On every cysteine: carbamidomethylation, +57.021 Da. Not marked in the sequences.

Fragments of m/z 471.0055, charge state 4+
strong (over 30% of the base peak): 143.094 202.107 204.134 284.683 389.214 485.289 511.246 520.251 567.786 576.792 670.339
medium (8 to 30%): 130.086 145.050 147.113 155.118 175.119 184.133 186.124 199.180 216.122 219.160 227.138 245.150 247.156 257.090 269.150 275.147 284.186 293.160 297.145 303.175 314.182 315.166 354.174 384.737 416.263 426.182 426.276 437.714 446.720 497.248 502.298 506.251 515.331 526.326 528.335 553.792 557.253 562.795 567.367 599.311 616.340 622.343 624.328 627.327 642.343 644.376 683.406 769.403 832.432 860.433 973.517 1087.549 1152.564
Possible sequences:
#1 (ac)-IHNDVDRFLINLGQGK - 0.90
Modified residues: acetylation on the N-terminus
Calculated mass: 1879.9904 Da
Mass error: +1.3 ppm
Intensity explained: 36%
Backbone bonds with an ion: 9 of 15
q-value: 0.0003
Measured neutral mass: 1879.993 Da
Fragment assignments:
| m/z | ion |
|---|---|
| 130.086 | y1-NH3 |
| 147.113 | y1 |
| 186.124 | y2-H2O |
| 204.134 | y2 |
| 275.147 | b2-H2O |
| 293.160 | b2 |
| 314.182 | y3-H2O |
| 315.166 | y3-NH3 |
| 389.214 | y4 |
| 437.714 | b7-H2O²⁺ |
| 446.720 | b7²⁺ |
| 502.298 | y5 |
| 511.246 | b8-H2O²⁺ |
| 520.251 | b8²⁺ |
| 567.786 | b9-H2O²⁺ |
| 576.792 | b9²⁺ |
| 599.311 | y6-NH3 |
| 616.340 | y6 |
| 622.343 | y11-NH3²⁺ |
| 624.328 | b10-H2O²⁺ |

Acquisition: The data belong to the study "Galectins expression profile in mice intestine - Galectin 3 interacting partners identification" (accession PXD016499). Origin (species): Mus musculus. Sample details: strain: C57BL/6; material: jejunum enterocytes. The digesting enzyme was trypsin. Frag. method: HCD.